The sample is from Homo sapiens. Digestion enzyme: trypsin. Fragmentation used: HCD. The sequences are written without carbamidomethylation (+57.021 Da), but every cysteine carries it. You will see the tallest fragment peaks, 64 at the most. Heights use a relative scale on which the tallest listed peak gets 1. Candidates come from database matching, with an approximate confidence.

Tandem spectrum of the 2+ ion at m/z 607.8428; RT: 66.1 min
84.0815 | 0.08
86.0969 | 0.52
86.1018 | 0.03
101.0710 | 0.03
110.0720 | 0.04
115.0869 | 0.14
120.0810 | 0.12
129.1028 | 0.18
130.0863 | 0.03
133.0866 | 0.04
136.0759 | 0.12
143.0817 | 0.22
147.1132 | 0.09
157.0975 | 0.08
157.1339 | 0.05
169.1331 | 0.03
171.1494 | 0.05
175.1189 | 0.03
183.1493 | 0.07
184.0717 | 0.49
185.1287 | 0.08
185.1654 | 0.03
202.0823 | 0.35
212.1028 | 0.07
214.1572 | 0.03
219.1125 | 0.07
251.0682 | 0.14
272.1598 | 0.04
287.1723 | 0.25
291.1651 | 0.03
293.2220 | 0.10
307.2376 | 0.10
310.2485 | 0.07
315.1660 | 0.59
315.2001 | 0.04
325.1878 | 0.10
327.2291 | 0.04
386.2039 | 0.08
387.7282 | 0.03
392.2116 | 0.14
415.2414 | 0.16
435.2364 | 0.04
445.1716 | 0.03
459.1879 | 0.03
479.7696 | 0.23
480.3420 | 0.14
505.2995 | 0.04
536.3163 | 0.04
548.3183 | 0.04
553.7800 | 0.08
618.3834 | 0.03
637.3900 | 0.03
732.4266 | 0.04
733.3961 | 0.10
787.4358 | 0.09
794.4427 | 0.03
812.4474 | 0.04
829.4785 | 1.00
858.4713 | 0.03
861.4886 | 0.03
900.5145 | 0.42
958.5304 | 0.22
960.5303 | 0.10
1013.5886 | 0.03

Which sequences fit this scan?
[+43.0058]-SALAPNLLTSGK (prob. 99%)

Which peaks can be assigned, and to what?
[(84.0815, "imm(K-NH3)"), (86.0969, "imm(L/I)"), (129.1028, "y1-H2O"), (130.0863, "y1-NH3"), (147.1132, "y1"), (157.1339, "internal AL-CO"), (184.0717, "b2-H2O"), (185.1287, "internal AL"), (202.0823, "b2"), (212.1028, "internal PN"), (287.1723, "a3"), (291.1651, "y3"), (315.1660, "b3"), (325.1878, "internal PNL"), (386.2039, "b4"), (392.2116, "y4"), (415.2414, "y8++"), (505.2995, "y5"), (618.3834, "y6"), (732.4266, "y7"), (812.4474, "y8-NH3"), (829.4785, "y8"), (900.5145, "y9"), (1013.5886, "y10")]

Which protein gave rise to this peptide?
DNA-directed RNA polymerase I subunit RPA34 (POLR1G, O15446), residues 163 to 174.

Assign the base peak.
What appears at m/z 829.4785 is y8, namely the last 8 residues (PNLLTSGK), charge 1+.